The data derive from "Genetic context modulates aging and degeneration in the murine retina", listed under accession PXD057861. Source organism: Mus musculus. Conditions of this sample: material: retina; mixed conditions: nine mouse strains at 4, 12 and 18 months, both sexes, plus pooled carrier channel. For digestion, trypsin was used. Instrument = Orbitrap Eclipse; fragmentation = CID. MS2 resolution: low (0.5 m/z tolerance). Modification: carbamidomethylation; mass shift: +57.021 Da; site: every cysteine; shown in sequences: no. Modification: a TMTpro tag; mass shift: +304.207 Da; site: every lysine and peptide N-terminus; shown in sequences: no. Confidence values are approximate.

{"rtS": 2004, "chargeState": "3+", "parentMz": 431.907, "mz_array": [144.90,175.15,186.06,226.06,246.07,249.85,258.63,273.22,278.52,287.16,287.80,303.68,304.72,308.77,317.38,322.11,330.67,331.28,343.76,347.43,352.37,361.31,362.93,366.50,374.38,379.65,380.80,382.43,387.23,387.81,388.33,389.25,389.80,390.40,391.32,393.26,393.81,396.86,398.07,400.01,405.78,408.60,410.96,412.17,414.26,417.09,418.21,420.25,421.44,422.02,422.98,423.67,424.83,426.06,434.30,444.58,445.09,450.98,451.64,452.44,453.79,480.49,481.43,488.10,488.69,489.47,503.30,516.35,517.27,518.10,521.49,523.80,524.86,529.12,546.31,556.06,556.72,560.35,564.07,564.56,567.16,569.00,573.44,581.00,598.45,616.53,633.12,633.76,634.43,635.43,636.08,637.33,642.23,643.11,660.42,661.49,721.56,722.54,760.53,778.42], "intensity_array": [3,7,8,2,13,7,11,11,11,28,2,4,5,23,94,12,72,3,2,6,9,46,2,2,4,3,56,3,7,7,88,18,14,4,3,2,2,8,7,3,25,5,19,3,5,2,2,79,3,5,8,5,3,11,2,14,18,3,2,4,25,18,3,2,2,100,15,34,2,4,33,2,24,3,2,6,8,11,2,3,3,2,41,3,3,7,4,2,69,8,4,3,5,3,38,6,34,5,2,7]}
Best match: ESLSGQAAAR
Confidence in the match: 99%
Theoretical neutral mass: 1292.7009 Da
Backbone bonds with an ion: 9 of 9
Species: Mus musculus
Labelled peaks:
175.15 → y1
258.63 → y5^2
287.16 → y6^2
317.38 → y3
330.67 → y7^2
380.80 → b5-18^2
388.33 → y4
389.25 → y4 M+1
389.80 → b5^2
426.06 → precursor-18^3
434.30 → b1
445.09 → b6-18^2
453.79 → b6^2
480.49 → b7-18^2
489.47 → b7^2
503.30 → b2-18
516.35 → y5
517.27 → y5 M+1
521.49 → b2
524.86 → b8^2
560.35 → b9^2
573.44 → y6
634.43 → b3
635.43 → b3 M+1
660.42 → y7
661.49 → y7 M+1
721.56 → b4
722.54 → b4 M+1